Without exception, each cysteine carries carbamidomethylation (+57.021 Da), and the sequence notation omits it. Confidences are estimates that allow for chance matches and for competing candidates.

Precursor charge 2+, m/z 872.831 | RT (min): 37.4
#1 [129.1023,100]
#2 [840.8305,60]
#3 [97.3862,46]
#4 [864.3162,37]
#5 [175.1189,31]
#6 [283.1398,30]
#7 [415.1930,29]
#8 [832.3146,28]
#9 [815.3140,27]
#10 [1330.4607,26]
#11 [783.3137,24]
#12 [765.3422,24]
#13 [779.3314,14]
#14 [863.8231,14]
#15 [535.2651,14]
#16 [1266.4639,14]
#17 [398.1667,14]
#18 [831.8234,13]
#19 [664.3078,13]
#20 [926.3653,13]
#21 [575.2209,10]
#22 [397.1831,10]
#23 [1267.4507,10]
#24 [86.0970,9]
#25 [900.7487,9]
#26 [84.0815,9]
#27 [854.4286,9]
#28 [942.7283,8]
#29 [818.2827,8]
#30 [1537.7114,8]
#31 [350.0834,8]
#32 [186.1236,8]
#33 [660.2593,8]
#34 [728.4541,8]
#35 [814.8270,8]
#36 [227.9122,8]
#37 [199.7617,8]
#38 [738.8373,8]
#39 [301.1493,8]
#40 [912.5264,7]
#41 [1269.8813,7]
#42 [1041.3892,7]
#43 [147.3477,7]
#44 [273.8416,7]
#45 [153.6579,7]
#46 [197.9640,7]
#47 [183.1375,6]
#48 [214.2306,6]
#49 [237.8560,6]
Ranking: {"DGKNCEDM[Oxidation]DECSIR": "secure, 99%"}
Elemental formula: C64H105N21O30S3 | Theoretical neutral mass: 1743.6498 Da | Matched intensity: 51% | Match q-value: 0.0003 | Protein: Fibrillin-1 (FBN1, P35555) | Residues: 566-579
Ion assignments:
m/z 175.12: y1
m/z 535.27: y4
m/z 664.31: y5
m/z 779.33: y6
m/z 926.37: y7
m/z 1041.39: y8
m/z 1330.46: y10
m/z 815.31: y13^2+
m/z 301.15: b3
m/z 415.19: b4
m/z 575.22: b5
m/z 1266.46: y10-CH4SO
m/z 783.31: y13-CH4SO^2+
m/z 283.14: b3-H2O
m/z 397.18: b4-H2O
m/z 398.17: b4-NH3
m/z 840.83: precursor-CH4SO^2+
m/z 863.82: precursor-H2O^2+
m/z 864.32: precursor-NH3^2+
m/z 84.08: immonium K-NH3
m/z 86.10: immonium L/I

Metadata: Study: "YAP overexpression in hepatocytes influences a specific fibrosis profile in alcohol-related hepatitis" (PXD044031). The material is from Homo sapiens. Conditions of this sample: material: liver tissue; extract: insoluble fraction (RIPA pellet re-extraction). For digestion, trypsin was used. Note that the data were acquired on Q Exactive Plus with HCD fragmentation.